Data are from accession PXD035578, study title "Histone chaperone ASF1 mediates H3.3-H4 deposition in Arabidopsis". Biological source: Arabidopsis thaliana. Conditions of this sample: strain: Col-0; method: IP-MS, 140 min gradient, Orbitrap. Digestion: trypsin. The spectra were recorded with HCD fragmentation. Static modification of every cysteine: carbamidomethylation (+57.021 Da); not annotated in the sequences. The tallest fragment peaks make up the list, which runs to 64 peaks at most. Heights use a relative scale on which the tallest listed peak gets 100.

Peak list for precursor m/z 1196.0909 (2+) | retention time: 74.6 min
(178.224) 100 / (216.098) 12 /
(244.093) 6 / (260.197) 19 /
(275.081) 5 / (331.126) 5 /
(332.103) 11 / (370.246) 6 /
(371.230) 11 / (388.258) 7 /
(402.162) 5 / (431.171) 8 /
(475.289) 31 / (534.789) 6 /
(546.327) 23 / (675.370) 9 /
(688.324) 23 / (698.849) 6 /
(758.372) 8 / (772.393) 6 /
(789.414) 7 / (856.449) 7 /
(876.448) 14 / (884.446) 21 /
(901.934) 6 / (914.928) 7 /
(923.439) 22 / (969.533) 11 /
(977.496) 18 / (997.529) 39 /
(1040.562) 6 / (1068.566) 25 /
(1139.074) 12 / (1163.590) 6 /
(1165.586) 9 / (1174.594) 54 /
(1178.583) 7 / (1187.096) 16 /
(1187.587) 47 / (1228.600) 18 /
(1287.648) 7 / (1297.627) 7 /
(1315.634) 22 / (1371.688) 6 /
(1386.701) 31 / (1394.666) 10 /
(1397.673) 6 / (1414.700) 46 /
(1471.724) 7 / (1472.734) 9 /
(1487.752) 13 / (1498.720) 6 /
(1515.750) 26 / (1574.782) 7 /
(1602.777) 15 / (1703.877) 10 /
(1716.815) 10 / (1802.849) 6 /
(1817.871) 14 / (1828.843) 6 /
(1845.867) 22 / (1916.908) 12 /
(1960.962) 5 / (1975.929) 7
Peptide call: [+43.0058]-ACGVTRPVIACSVTSNEASQLK - leaning, 75%
Assigned peaks:
(178.224) 100 (none) / (216.098) 12 (internal SQ) /
(244.093) 6 (internal NE) / (260.197) 19 (y2) /
(275.081) 5 (b2) / (331.126) 5 (internal SNE) /
(332.103) 11 (b3) / (370.246) 6 (y3-H2O) /
(371.230) 11 (y3-NH3) / (388.258) 7 (y3) /
(402.162) 5 (internal SNEA) / (431.171) 8 (b4) /
(475.289) 31 (y4) / (534.789) 6 (none) /
(546.327) 23 (y5) / (675.370) 9 (y6) /
(688.324) 23 (b6) / (698.849) 6 (b13-H2O++) /
(758.372) 8 (b14++) / (772.393) 6 (y7-NH3) /
(789.414) 7 (y7) / (856.449) 7 (a8) /
(876.448) 14 (y8) / (884.446) 21 (b8) /
(901.934) 6 (none) / (914.928) 7 (b17-NH3++) /
(923.439) 22 (b17++) / (969.533) 11 (a9) /
(977.496) 18 (y9) / (997.529) 39 (b9) /
(1040.562) 6 (none) / (1068.566) 25 (b10) /
(1139.074) 12 (y21++) / (1163.590) 6 (y11) /
(1165.586) 9 (none) / (1174.594) 54 (none) /
(1178.583) 7 (none) / (1187.096) 16 (p-H2O++) /
(1187.587) 47 (p-NH3++) / (1228.600) 18 (b11) /
(1287.648) 7 (none) / (1297.627) 7 (b12-H2O) /
(1315.634) 22 (b12) / (1371.688) 6 (none) /
(1386.701) 31 (a13) / (1394.666) 10 (y13) /
(1397.673) 6 (b13-NH3) / (1414.700) 46 (b13) /
(1471.724) 7 (none) / (1472.734) 9 (none) /
(1487.752) 13 (a14) / (1498.720) 6 (b14-NH3) /
(1515.750) 26 (b14) / (1574.782) 7 (a15) /
(1602.777) 15 (b15) / (1703.877) 10 (y16) /
(1716.815) 10 (b16) / (1802.849) 6 (none) /
(1817.871) 14 (a17) / (1828.843) 6 (b17-NH3) /
(1845.867) 22 (b17) / (1916.908) 12 (b18) /
(1960.962) 5 (none) / (1975.929) 7 (none)